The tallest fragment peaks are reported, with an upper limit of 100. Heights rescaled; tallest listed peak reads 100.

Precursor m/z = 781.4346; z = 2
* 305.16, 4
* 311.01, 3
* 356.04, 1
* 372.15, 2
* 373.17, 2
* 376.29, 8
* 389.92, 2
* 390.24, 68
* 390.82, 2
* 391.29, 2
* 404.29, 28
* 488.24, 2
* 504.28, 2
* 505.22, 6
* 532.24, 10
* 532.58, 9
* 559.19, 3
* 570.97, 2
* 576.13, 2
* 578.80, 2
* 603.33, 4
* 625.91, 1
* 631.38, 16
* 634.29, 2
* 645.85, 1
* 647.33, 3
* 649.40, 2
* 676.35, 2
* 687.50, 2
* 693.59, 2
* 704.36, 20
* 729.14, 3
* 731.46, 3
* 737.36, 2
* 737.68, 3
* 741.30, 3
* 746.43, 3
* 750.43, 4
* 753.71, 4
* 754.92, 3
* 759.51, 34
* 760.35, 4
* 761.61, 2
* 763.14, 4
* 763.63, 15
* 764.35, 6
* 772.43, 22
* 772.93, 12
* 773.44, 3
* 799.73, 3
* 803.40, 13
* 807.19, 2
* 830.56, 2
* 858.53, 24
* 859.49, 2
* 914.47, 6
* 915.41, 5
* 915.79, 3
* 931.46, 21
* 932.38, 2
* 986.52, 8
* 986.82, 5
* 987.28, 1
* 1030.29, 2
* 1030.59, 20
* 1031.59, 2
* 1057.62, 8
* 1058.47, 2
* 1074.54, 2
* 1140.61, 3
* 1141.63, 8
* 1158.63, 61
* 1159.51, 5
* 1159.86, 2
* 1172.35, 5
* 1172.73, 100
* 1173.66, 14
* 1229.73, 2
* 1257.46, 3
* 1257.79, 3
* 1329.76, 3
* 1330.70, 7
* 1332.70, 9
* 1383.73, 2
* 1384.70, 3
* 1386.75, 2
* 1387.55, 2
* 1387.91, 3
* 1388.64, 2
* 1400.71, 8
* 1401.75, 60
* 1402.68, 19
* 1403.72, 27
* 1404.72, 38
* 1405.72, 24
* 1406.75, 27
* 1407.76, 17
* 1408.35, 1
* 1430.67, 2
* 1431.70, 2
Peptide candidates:
#1 [TMTpro]-VQVQVGAADGTGR [0.99]
PTMs: a TMTpro tag on the N-terminus | Calculated mass: 1560.8545 Da | Share of listed intensity explained: 58%
Matched peaks:
- y(4)-17, 373.17
- a(1), 376.29
- y(4), 390.24
- b(1), 404.29
- y(5)-17, 488.24
- a(2), 504.28
- y(5), 505.22
- b(2), 532.24
- y(6)-17, 559.19
- b(3), 631.38
- y(7), 647.33
- y(8), 704.36
- a(4), 731.46
- b(4), 759.51
- b(4) 13C, 760.35
- parent-18^2+, 772.43
- y(9), 803.40
- a(5), 830.56
- b(5), 858.53
- b(5) 13C, 859.49
- y(10)-17, 914.47
- y(10), 931.46
- y(10) 13C, 932.38
- b(7), 986.52
- y(11), 1030.59
- y(11) 13C, 1031.59
- b(8), 1057.62
- b(8) 13C, 1058.47
- y(12)-18, 1140.61
- y(12)-17, 1141.63
- y(12), 1158.63
- y(12) 13C, 1159.51
- b(9), 1172.73
- b(9) 13C, 1173.66
- b(10), 1229.73
- b(11), 1330.70
- b(12), 1387.91

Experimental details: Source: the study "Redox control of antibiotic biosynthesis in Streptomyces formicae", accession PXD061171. Sample organism: Streptomyces formicae. The sample: material: whole-cell biomass; medium: SFM agar; time: 5 days growth. Protease: trypsin. Recorded with CID fragmentation (instrument: Orbitrap Eclipse). The fragment scans are low resolution (about ±0.5 m/z).